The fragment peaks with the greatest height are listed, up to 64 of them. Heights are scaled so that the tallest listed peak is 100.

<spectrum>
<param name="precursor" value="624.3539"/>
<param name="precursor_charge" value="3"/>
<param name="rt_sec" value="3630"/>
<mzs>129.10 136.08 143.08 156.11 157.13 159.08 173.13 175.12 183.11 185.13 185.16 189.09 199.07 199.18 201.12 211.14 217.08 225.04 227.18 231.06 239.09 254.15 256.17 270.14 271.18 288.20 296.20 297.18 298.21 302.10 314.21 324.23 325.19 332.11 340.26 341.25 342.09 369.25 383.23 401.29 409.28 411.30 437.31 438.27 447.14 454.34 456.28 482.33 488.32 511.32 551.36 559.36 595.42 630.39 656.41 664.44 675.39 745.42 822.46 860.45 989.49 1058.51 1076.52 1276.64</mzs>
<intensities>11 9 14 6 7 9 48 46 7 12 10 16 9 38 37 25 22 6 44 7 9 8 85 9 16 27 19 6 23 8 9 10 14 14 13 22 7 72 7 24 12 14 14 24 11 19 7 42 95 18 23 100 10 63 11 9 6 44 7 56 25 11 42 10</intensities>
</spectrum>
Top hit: AAILLLSLSEDDAASIIR [0.99]
Modifications: none
Formula: C82H143N21O28
Calculated mass: 1870.0411 Da
Error: -0.7 ppm
Bonds covered: 15 of 17
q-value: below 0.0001
Source protein: Flagellar motor switch protein FliG (fliG, B6EJD7)
Species: Aliivibrio salmonicida
Order not fixed by the main ion series: S7-L8
Identified fragments: 559.36: y5 | 488.32: y4 | 256.17: b3 | 369.25: b4 | 630.39: y6 | 860.45: y8 | 173.13: int. LS-28 | 175.12: y1 | 227.18: int. IL | 745.42: y7 | 1076.52: y10 | 482.33: b5 | 199.18: int. IL-28 | 201.12: int. LS | 288.20: y2 | 989.49: y9 | 401.29: y3 | 298.21: int. AIL | 217.08: int. SE | 341.25: a4 | 296.20: int. LLS-18 | 454.34: a5 | 189.09: int. SE-28 | 271.18: y2-17 | 143.08: b2 | 332.11: int. SED | 411.30: int. AILL | 340.26: int. ILL | 185.13: int. AI | 447.14: int. SEDD | 1058.51: y10-18 | 595.42: b6 | 1276.64: y12 | 664.44: b7-18 | 159.08: int. AS | 199.07: int. SE-18 | 314.21: int. LLS | 302.10: int. DDA | 231.06: int. DD | 183.11: int. LS-18 | 157.13: int. AI-28

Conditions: The biological material was derived from Aliivibrio salmonicida LFI1238. Recorded for this sample: strain: LFI1238; medium: minimal medium with 1% beta-chitin as sole carbon source; time: mid-exponential phase. The sample was digested using trypsin. The measurements used Q Exactive as the mass spectrometer and HCD for fragmentation.